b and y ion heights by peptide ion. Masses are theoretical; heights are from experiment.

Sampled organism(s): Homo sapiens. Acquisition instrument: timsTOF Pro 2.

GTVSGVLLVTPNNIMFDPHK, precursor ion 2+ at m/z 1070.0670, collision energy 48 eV
381.224 (999) y3, 614.351 (907) b7
727.435 (756) b8, 774.360 (974) y6
826.503 (403) b9, 1212.583 (76) y10
1313.631 (739) y11, 1412.699 (621) y12
1638.867 (260) y14

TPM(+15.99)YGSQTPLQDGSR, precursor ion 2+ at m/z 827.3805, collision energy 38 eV
653.260 (635) b6, 772.395 (735) y7
873.442 (603) y8, 882.366 (999) b8
1455.653 (471) y13

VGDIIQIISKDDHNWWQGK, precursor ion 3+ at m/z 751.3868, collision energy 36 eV
272.124 (852) b3, 385.208 (711) b4
704.352 (416) y5, 717.883 (999) b13++
757.363 (967) y12++, 818.394 (615) y6
877.934 (628) y14++, 939.551 (301) b9
960.984 (839) b16++, 1297.700 (532) b12
1313.602 (487) y10

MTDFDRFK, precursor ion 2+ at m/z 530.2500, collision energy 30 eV
233.095 (620) b2, 348.122 (748) b3
450.282 (593) y3, 565.309 (876) y4
712.378 (675) y5, 766.319 (410) b6
827.405 (985) y6, 913.387 (511) b7
928.452 (999) y7

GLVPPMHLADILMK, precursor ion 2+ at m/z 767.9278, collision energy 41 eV
278.153 (999) y2, 391.237 (755) y3
464.287 (713) b5, 504.321 (643) y4
619.348 (454) y5, 690.385 (880) y6
803.470 (538) y7, 845.470 (168) b8
940.528 (461) y8, 1071.569 (789) y9
1144.618 (664) b11, 1168.622 (349) y10
1257.702 (580) b12, 1265.674 (328) y11
1364.743 (957) y12, 1388.743 (705) b13

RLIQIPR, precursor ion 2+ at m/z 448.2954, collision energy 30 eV
385.256 (699) y3, 511.335 (838) b4
513.314 (999) y4, 624.419 (473) b5
626.398 (641) y5, 721.472 (832) b6
739.482 (358) y6

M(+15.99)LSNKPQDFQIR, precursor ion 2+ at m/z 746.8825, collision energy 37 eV
261.127 (810) b2, 563.330 (705) y4
590.297 (335) b5, 678.357 (538) y5
903.468 (999) y7, 930.435 (678) b8
1031.563 (426) y8, 1077.503 (782) b9
1145.606 (810) y9, 1232.638 (797) y10
1318.646 (552) b11, 1345.722 (147) y11

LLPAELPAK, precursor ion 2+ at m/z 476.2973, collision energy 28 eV
315.203 (668) y3, 428.287 (389) y4
557.329 (389) y5, 628.366 (521) y6
725.419 (999) y7, 838.503 (413) y8

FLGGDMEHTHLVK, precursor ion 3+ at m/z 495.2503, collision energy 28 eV
359.265 (223) y3, 490.230 (652) b5
494.713 (553) b9++, 555.274 (426) y9++
583.785 (361) y10++, 597.372 (372) y5
612.296 (999) y11++, 668.838 (618) y12++
669.319 (463) b12++, 734.431 (124) y6
863.473 (25) y7, 994.514 (387) y8
1109.541 (147) y9

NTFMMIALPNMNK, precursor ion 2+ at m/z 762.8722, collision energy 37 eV
494.207 (668) b4, 506.239 (847) y4
603.292 (634) y5, 716.376 (372) y6
738.331 (558) b6, 787.413 (296) y7
900.497 (792) y8, 922.453 (882) b8
1019.505 (999) b9, 1031.538 (531) y9
1133.548 (765) b10, 1162.578 (558) y10
1309.646 (510) y11, 1378.632 (276) b12